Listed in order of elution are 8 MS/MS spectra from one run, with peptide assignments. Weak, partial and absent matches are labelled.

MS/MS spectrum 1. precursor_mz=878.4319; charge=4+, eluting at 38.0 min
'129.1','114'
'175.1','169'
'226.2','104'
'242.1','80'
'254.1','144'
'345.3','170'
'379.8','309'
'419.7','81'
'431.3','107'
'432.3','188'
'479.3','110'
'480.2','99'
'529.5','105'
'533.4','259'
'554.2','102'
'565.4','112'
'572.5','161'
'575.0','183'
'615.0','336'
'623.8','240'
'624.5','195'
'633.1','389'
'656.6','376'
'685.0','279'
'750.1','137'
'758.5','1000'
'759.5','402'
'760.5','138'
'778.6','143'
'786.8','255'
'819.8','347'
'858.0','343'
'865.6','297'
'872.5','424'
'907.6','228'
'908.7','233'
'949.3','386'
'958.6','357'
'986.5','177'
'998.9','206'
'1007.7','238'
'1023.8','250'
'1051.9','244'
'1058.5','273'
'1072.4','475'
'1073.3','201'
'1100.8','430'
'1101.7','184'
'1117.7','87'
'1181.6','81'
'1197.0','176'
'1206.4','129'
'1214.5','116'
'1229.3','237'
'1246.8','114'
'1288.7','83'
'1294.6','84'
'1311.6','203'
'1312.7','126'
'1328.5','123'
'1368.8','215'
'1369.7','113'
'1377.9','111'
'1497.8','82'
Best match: RPRS[Phospho]PGSNSKVPEIEVTVEGPNNNNPQTSAVR
Estimated probability: 45%
Also possible: RPRSPGSNS[Phospho]KVPEIEVTVEGPNNNNPQTSAVR 25%; RPRSPGS[Phospho]NSKVPEIEVTVEGPNNNNPQTSAVR 20%
Same sequence; the site is what is uncertain.
Organism: Homo sapiens
Annotation for the first candidate:
129.1 a1+
175.1 y1+
226.2 a2+
254.1 b2+
345.3 y3+
379.8 y7++
432.3 y4+
479.3 b4-H3PO4+
533.4 y5+
623.8 b12-H3PO4++ or b11++
656.6 y12++
685.0 y13++
758.5 y7+
759.5 y7+ isotope
858.0 b15++
872.5 y8+
907.6 b16++
949.3 b17-H2O++
986.5 y9+
1007.7 b18++
1051.9 b20-H3PO4++
1072.4 b19++
1100.8 b20++ or y10+
1206.4 b22++
1214.5 y11+ or b23-H3PO4++
1246.8 b11+ or y23++
1294.6 y12-NH3+
1311.6 y12+
1312.7 y12+ isotope
1328.5 b25-H3PO4++
1368.8 y13+
1369.7 y13+ isotope
1497.8 y14+

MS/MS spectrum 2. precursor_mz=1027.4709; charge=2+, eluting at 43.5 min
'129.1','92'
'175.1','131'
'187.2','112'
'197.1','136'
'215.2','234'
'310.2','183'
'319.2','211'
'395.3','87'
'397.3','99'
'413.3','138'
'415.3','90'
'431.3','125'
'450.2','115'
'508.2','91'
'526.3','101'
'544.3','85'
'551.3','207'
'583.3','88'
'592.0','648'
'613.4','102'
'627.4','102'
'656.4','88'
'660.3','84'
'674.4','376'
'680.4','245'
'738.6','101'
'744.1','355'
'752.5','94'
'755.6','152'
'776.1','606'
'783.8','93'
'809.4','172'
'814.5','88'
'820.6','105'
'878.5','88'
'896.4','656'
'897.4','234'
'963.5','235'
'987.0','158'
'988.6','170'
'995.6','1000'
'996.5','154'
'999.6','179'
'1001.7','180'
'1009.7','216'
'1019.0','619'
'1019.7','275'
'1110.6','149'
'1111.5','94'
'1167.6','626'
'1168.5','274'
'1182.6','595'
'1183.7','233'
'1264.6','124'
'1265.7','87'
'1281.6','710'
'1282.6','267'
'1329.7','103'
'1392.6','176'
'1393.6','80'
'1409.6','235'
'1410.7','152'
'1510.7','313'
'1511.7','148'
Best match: LTLSETQNGDVSEETMGSR
Estimated probability: 99%
Modifications: none
Theoretical neutral mass: 2052.9270 Da
Organism: Homo sapiens
Annotation:
175.1 y1+
187.2 a2+
197.1 b2-H2O+
215.2 b2+
310.2 b3-H2O+
319.2 y3+
397.3 b4-H2O+
415.3 b4+
450.2 y4+
526.3 b5-H2O+
544.3 b5+
551.3 y5+
627.4 b6-H2O+
680.4 y6+
809.4 y7+
820.6 y15++
878.5 y8-H2O+
896.4 y8+
897.4 y8+ isotope
995.6 y9+
996.5 y9+ isotope
1019.0 prec-H2O++
1110.6 y10+
1111.5 y10+ isotope
1167.6 y11+
1168.5 y11+ isotope
1264.6 y12-NH3+
1265.7 y12-NH3+ isotope
1281.6 y12+
1282.6 y12+ isotope
1392.6 y13-NH3+
1393.6 y13-NH3+ isotope
1409.6 y13+
1410.7 y13+ isotope
1510.7 y14+
1511.7 y14+ isotope

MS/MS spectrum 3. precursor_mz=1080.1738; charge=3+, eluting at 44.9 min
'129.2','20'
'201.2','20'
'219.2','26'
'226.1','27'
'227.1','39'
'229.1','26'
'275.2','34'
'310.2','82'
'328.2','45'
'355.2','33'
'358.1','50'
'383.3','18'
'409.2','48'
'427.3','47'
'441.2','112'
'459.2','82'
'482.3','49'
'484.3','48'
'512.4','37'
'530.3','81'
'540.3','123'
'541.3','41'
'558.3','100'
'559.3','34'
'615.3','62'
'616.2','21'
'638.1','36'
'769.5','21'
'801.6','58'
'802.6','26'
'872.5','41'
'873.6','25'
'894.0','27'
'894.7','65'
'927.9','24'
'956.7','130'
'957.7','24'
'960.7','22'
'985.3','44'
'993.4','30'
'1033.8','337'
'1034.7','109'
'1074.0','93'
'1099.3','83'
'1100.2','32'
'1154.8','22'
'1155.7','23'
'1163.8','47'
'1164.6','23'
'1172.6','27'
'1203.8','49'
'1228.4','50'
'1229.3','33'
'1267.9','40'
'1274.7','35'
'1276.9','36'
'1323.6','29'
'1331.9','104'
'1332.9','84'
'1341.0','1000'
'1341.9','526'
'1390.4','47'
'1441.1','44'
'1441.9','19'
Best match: MPETVPQEEMPGPPLNSESGEEAPTGRDKK via the M+1 peak
Estimated probability: 98%
Modifications: none
Theoretical neutral mass: 3236.4966 Da
Organism: Homo sapiens
Annotation:
129.2 y1-H2O+
201.2 a2+
229.1 b2+
275.2 y2+
358.1 b3+
441.2 b4-H2O+
459.2 b4+
530.3 a5+
540.3 b5-H2O+
541.3 b5-H2O+ isotope
558.3 b5+
559.3 b5+ isotope
801.6 y7+
802.6 y7+ isotope
872.5 y8+
873.6 y8+ isotope
956.7 y18++
985.3 y19++
1033.8 y20++
1074.0 prec-H2O+++
1099.3 y21++
1163.8 y22++
1172.6 b10+
1228.4 y23++
1274.7 y12+
1331.9 y25-H2O++ or y25-NH3++
1341.0 y25++
1390.4 y26++

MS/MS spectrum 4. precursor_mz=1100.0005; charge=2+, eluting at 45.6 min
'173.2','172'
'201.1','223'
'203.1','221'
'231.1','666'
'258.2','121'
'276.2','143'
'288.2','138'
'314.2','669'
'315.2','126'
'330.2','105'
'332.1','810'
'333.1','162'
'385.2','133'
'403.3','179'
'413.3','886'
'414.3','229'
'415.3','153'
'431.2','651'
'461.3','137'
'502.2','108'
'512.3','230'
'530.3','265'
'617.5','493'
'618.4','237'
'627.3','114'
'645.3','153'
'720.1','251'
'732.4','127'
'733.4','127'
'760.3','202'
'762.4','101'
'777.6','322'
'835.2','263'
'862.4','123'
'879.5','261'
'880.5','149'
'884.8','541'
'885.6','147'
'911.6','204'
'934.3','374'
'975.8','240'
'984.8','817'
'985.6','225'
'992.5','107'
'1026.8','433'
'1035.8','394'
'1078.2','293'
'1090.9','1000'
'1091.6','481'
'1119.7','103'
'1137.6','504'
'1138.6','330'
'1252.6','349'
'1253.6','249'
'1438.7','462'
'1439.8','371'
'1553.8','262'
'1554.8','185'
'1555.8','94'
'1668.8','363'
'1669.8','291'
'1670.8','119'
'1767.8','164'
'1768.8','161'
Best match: TETVVDDWDEEFDRGKEK via the M+1 peak
Estimated probability: 99%
Modifications: none
Theoretical neutral mass: 2196.9811 Da
Organism: Homo sapiens
Annotation:
203.1 a2+
231.1 b2+
258.2 y2-H2O+
276.2 y2+
314.2 b3-H2O+
332.1 b3+
403.3 a4+
413.3 b4-H2O+
414.3 b4-H2O+ isotope
431.2 b4+
461.3 y4+
512.3 b5-H2O+
530.3 b5+
617.5 y5+
618.4 y5+ isotope
627.3 b6-H2O+
645.3 b6+
720.1 y11++
732.4 y6+
760.3 b7+
777.6 y12++
835.2 y13++
879.5 y7+
880.5 y7+ isotope
884.8 y14++
934.3 y15++
984.8 y16++
1026.8 b17++
1090.9 prec-H2O++
1119.7 y9-H2O+
1137.6 y9+
1138.6 y9+ isotope
1252.6 y10+
1253.6 y10+ isotope
1438.7 y11+
1439.8 y11+ isotope
1553.8 y12+
1554.8 y12+ isotope
1668.8 y13+
1669.8 y13+ isotope
1767.8 y14+
1768.8 y14+ isotope

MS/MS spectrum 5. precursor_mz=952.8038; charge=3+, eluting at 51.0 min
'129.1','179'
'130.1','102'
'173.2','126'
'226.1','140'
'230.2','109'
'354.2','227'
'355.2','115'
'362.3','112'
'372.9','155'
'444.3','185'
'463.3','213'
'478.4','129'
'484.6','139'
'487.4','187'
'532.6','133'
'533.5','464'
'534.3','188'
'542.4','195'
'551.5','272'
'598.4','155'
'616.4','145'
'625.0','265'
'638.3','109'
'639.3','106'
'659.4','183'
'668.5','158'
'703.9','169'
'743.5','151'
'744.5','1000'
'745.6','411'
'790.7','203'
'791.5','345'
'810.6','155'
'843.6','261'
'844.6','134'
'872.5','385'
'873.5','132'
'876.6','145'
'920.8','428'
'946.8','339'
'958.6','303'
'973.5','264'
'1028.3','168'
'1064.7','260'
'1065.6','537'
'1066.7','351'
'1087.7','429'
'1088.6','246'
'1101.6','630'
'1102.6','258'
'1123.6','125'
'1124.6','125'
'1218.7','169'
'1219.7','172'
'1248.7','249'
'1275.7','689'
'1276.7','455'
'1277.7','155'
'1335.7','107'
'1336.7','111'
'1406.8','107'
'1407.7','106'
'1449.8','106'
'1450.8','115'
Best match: SLSRPTTETQFSNMGMEDVPLATSKK via the M+1 peak
Estimated probability: 99%
Modifications: none
Theoretical neutral mass: 2854.3841 Da
Organism: Homo sapiens
Annotation:
129.1 y1-H2O+
173.2 a2+
362.3 y3+
444.3 b4+
463.3 y4+
487.4 b9++
551.5 b10++
625.0 b11++
668.5 b12++
703.9 y13++
743.5 b7+
744.5 y7+
745.6 y7+ isotope
810.6 b15-H2O++
843.6 y8+
844.6 y8+ isotope
872.5 b8+
873.5 b8+ isotope
946.8 prec-H2O+++
958.6 y9+
973.5 b9+
1087.7 y10+
1088.6 y10+ isotope
1101.6 b10+
1102.6 b10+ isotope
1218.7 y11+
1248.7 b11+
1275.7 y12+
1276.7 y12+ isotope
1335.7 b12+
1336.7 b12+ isotope
1406.8 y13+
1407.7 y13+ isotope
1449.8 b13+
1450.8 b13+ isotope

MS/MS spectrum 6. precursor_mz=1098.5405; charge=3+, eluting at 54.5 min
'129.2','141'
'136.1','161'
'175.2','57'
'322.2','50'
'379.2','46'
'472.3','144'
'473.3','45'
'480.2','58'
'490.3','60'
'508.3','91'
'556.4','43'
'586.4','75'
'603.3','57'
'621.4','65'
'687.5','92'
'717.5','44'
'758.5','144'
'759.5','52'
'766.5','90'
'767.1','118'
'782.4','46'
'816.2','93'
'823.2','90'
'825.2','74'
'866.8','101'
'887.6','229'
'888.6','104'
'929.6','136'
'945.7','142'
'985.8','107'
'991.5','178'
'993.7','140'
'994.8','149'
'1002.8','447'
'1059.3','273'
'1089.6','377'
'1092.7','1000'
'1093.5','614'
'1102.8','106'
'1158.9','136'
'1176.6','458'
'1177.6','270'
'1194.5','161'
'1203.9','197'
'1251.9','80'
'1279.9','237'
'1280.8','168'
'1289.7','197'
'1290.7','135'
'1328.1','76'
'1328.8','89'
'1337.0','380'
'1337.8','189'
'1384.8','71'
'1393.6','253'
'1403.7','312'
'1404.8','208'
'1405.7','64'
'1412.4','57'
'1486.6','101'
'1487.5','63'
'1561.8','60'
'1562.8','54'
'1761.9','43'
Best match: TGYGELNGNAGEREISLKNLSSDEATNPISR via the M+1 peak
Estimated probability: 80%
Also possible: TGYGELNGNAGEREISLKN[Deamidated]LSSDEATNPISR 10%; TGYGELN[Deamidated]GNAGEREISLKNLSSDEATNPISR 5%
The extra dalton could be deamidation or an isotope peak.
Organism: Homo sapiens
Annotation for the first candidate:
136.1 Y immonium
175.2 y1+
322.2 b3+
379.2 b4+
472.3 y4+
473.3 y4+ isotope
480.2 a5+
490.3 b5-H2O+
508.3 b5+
586.4 y5+
603.3 b6-H2O+
621.4 b6+
687.5 y6+
717.5 b7-H2O+
758.5 y7+
759.5 y7+ isotope
766.5 y14++
823.2 y15++
825.2 b16++
866.8 y16++
887.6 y8+
888.6 y8+ isotope
929.6 y26+++
945.7 b18++
991.5 y28+++
993.7 b19-H2O++
1002.8 b19++
1059.3 b20++
1089.6 y10+
1102.8 b21++
1158.9 y21++
1176.6 y11+
1177.6 y11+ isotope
1194.5 y22++
1203.9 b23++
1279.9 y24++
1289.7 y12+
1290.7 y12+ isotope
1337.0 y25++
1393.6 y26++
1403.7 y13+
1404.8 y13+ isotope
1486.6 y28++
1561.8 b15+
1562.8 b15+ isotope
1761.9 b17+

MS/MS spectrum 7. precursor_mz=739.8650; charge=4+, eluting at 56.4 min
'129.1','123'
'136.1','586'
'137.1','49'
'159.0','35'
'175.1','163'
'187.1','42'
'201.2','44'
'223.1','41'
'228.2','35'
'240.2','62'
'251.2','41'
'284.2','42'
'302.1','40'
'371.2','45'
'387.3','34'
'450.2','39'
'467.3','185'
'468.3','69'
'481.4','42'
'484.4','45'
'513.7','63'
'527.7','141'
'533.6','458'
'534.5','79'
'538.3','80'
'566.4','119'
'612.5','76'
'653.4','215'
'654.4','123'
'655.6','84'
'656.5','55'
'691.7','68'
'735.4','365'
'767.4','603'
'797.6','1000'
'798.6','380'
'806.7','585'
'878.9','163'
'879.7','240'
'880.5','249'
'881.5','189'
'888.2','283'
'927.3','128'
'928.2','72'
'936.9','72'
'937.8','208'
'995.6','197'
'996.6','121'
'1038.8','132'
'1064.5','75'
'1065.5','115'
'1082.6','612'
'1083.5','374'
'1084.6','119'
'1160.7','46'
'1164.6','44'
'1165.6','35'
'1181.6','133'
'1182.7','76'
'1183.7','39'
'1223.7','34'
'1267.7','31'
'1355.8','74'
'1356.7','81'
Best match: KEILSNLHNSSSDVSYVSDINSVYER via the M+1 peak
Estimated probability: 99%
Modifications: none
Theoretical neutral mass: 2954.4258 Da
Organism: Homo sapiens
Annotation:
136.1 Y immonium
175.1 y1+
240.2 b2-H2O+
371.2 b3+
450.2 y3-NH3+
467.3 y3+
468.3 y3+ isotope
484.4 b4+
566.4 y4+
612.5 b11++
653.4 y5+
735.4 prec-H2O++++
767.4 y6+
797.6 b22+++ or b15-H2O++
806.7 b15++
878.9 b16-H2O++ or b24-H2O+++
880.5 y7+
888.2 b16++
937.8 b17++
995.6 y8+
996.6 y8+ isotope
1038.8 b19++
1064.5 y9-H2O+
1065.5 y9-NH3+
1082.6 y9+
1083.5 y9+ isotope
1164.6 y10-NH3+
1165.6 y10-NH3+ isotope
1181.6 y10+
1182.7 y10+ isotope
1223.7 b11+

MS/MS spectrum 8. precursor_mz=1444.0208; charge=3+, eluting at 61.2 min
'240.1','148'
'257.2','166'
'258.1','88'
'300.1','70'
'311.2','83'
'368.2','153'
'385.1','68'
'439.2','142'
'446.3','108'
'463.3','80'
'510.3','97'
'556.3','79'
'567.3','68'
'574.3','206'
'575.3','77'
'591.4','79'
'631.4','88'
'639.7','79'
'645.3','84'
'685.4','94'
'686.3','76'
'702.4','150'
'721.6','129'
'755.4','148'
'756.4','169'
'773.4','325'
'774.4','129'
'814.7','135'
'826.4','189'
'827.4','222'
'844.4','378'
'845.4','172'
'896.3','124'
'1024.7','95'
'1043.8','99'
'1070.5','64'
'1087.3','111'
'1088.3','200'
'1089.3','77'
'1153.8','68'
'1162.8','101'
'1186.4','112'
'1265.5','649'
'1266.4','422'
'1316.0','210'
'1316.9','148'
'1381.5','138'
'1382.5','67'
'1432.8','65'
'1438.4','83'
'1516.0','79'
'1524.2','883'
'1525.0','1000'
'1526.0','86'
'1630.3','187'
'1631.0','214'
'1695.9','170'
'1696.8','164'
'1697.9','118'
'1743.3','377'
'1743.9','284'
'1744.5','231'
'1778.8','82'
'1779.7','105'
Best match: STEQQQAAPEPDPSTMTPQEQQQYWYRQ[Deamidated]HLLSLQQR via the M+1 peak
Estimated probability: 25%
Also possible: STEQQQAAPEPDPSTMTPQEQQQ[Deamidated]YWYRQHLLSLQQR via the M+1 peak 25%; STEQQQAAPEPDPSTMTPQEQQ[Deamidated]QYWYRQHLLSLQQR via the M+1 peak 15%; STEQQQAAPEPDPSTMTPQEQ[Deamidated]QQYWYRQHLLSLQQR via the M+1 peak 5%; another sequence or form 30%
Annotation for the first candidate:
300.1 b3-H2O+
446.3 b4+
556.3 b5-H2O+
574.3 b5+
575.3 b5+ isotope
631.4 y5+
685.4 b6-NH3+
702.4 b6+
755.4 b7-H2O+
756.4 b7-NH3+
773.4 b7+
774.4 b7+ isotope
826.4 b8-H2O+
827.4 b8-NH3+
844.4 b8+
845.4 b8+ isotope
1024.7 y15++
1070.5 b10+
1087.3 y26+++
1162.8 y28+++
1186.4 y29+++
1265.5 y19++ or b12-NH3+
1316.0 y20++
1524.2 y24++
1630.3 y26++
1743.3 y28++
1778.8 y29++

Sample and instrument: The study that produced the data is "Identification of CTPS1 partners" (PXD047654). Origin (species): Homo sapiens. The study asks which proteins associate with the CTP synthetase CTPS1. GFP-tagged CTPS1 or GFP alone was stably expressed in CTPS1-knockout HEK293T cells and pulled down with anti-GFP beads for interactor identification by LC-MS/MS, with four independent samples per bait. Conditions of this sample: strain: HEK293T; material: cells; extract: GFP-Trap immunoprecipitate, on-bead tryptic digest. The digesting enzyme was trypsin. These are HCD spectra acquired on Orbitrap Fusion. Fragment m/z values are accurate only to about 0.5.